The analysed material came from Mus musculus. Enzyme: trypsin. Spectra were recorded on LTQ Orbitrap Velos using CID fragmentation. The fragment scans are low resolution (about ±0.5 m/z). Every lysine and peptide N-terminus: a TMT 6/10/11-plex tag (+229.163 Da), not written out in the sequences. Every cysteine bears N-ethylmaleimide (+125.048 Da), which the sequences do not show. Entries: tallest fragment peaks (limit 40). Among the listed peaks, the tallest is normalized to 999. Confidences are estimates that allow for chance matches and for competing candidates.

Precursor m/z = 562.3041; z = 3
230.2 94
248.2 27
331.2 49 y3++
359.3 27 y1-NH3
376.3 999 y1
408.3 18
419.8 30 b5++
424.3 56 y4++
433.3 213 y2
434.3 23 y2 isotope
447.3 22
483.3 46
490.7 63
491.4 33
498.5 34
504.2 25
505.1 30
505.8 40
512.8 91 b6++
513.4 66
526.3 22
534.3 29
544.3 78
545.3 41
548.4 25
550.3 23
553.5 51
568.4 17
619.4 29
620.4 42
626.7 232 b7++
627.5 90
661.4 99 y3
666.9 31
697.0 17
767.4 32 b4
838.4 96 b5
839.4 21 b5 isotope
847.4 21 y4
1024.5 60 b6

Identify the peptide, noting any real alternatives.
* NFLYAWCGK (0.99)